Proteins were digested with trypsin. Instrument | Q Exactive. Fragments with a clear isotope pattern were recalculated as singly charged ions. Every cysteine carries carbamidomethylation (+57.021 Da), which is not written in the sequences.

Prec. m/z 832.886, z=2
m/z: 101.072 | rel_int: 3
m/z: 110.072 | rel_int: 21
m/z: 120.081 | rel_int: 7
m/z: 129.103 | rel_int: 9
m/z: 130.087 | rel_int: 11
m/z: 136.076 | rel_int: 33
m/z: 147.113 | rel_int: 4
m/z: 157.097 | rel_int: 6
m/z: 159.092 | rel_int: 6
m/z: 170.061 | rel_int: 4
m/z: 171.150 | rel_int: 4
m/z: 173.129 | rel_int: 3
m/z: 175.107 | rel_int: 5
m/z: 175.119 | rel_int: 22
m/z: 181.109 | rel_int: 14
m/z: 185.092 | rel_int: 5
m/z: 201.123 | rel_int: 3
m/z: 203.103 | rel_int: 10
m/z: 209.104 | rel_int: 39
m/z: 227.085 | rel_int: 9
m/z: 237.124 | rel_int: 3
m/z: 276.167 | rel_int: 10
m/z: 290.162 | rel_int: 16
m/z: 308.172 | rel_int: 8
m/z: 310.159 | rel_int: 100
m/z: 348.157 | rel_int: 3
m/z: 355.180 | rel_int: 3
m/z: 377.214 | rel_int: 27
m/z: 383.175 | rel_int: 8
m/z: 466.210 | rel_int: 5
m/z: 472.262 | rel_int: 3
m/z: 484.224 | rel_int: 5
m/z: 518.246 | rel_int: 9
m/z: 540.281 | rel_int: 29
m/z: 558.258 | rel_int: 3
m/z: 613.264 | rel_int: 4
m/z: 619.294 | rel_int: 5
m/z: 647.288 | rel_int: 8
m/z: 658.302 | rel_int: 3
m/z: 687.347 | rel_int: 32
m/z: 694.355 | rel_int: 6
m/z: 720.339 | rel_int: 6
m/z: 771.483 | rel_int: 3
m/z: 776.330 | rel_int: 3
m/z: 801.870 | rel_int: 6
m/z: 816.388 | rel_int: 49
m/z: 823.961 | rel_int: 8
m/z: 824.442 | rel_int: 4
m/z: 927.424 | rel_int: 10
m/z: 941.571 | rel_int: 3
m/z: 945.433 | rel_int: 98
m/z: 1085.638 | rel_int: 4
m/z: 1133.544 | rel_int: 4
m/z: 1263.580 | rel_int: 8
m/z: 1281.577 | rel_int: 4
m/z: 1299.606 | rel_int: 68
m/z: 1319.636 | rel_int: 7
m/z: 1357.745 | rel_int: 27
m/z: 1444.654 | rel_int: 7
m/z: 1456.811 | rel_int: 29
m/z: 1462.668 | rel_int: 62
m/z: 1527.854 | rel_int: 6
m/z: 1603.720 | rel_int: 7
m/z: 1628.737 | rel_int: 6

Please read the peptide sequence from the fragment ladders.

The precursor ion (m/z 832.886, charge 2+) has a neutral mass of 1663.757 Da.

y ions read from the C-terminal end; the starting point is water plus a proton (19.018):
y1 175.119: +156.101 = R
y2 276.167: +101.048 = T
y3 377.214: +101.047 = T
y4 540.281: +163.067 = Y
y5 687.347: +147.066 = F
y6 816.388: +129.041 = E
y7 945.433: +129.045 = E
y8 1299.606: +354.173 = K(+226.08)
y9 1462.668: +163.062 = Y
The gap from the last y ion to the whole peptide (MH+) is 202.10, which corresponds to perhaps A + M, or T + T (order unknown)

b ladder from the N-terminus, baseline proton = 1.007:
b2 203.103: +202.096 = perhaps A + M, or T + T (order unknown)
b? 720.339: +517.236 = an unread stretch

Partial sequence: <gap 202.096>YK[Biotin]EEFYTTR.

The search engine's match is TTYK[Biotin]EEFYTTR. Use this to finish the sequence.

The gap of 202.096 is TT, calculated 202.095.
Whole peptide: calculated 1663.755 Da, measured 1663.757.

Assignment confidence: 0.90
Ion assignments:
y1: 175.119
y2: 276.167
y3: 377.214
y4: 540.281
y5: 687.347
y6: 816.388
y7: 945.433
y8: 1299.606
y9: 1462.668
b2: 203.103
b4: 720.339
y7-18: 927.424
y9-18: 1444.654
b2-18: 185.092
b3-18: 348.157
a2: 175.107
int(K[Biotin]E-18): 466.210
int(K[Biotin]E): 484.224
int(YK[Biotin]): 518.246
int(K[Biotin]EE): 613.264
int(TYK[Biotin]): 619.294
int(YK[Biotin]E): 647.288
int(YK[Biotin]EE): 776.330
immonium F: 120.081
immonium Y: 136.076